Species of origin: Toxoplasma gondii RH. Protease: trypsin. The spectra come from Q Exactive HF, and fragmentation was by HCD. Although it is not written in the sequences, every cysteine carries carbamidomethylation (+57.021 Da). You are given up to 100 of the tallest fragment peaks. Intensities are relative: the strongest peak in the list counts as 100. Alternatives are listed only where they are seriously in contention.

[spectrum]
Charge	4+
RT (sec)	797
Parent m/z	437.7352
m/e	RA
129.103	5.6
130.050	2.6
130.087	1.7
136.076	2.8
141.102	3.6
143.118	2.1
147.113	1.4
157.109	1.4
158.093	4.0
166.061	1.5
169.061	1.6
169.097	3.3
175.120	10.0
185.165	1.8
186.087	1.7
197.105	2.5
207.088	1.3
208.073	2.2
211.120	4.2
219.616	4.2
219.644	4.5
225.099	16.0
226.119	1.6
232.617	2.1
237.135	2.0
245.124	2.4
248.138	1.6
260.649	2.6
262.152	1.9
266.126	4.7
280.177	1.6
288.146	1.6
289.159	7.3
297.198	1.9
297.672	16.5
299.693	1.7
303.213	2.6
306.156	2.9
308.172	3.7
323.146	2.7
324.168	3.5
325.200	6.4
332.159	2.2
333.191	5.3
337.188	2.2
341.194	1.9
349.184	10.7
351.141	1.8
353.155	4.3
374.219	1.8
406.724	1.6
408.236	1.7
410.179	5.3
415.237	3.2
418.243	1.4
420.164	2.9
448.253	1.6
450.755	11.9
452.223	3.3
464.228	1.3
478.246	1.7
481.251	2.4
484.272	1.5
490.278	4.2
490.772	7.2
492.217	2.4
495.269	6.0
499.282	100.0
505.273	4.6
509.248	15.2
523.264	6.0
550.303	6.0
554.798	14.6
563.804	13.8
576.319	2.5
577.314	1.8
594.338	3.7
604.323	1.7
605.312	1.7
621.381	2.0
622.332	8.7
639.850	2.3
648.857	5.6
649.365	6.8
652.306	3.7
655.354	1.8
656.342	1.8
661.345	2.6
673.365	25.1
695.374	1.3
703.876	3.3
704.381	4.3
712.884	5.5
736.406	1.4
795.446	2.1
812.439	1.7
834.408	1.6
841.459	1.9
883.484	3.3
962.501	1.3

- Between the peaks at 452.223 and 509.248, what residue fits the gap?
  The gap amounts to 57.025; the matching residue is glycine (G) at residue mass 57.021.

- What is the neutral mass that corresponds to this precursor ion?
  Taking the proton mass 1.00728 off the m/z and then multiplying by 4 gives 1746.912 Da.

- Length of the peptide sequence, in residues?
  It contains 17 residues.

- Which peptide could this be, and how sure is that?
  VSHQGIEPARPAGVSSR
Estimated confidence: 0.99

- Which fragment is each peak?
  y1+ +R = 175.120; y2+ +S = 262.152; y3+ +S = 349.184; y4+ +V = 448.253; y5+ +G = 505.273; y7+ +PA = 673.365; y7++ = 337.188; y8++ +R = 415.237; y9++ +A = 450.755; y10++ +P = 499.282; y10+++ = 333.191; y11++ +E = 563.804; y13++ +GI = 648.857; y14++ +Q = 712.884; b3+ +VSH = 324.168; b4+ +Q = 452.223; b5+ +G = 509.248; b6+ +I = 622.332; y1-H2O+ = 157.109; y1-NH3+ = 158.093; y2-NH3+ = 245.124; y3-NH3+ = 332.159; y7-H2O+ = 655.354; y7-NH3+ = 656.342; y8-NH3+ = 812.439; y8-NH3++ = 406.724; y9-NH3+ = 883.484; y10-H2O++ = 490.278; y10-NH3++ = 490.772; y11-H2O++ = 554.798; y13-H2O++ = 639.850; y14-H2O++ = 703.876; b2-H2O+ = 169.097; b3-H2O+ = 306.156; b5-NH3+ = 492.217; b6-H2O+ = 604.323; b6-NH3+ = 605.312; a5+ = 481.251; a6+ = 594.338; internal QG = 186.087; internal SH-CO = 197.105; internal SH-H2O = 207.088; internal SH = 225.099; internal PAG = 226.119; internal HQ = 266.126; internal HQG = 323.146; internal PAR = 325.200; internal SHQ = 353.155; internal SHQG = 410.179; y14-H2O++ iso1 = 704.381

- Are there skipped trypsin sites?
  Zero.

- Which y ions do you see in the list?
  y1, y2, y3, y4, y5, y7, y8, y9, y10, y11, y13 and y14.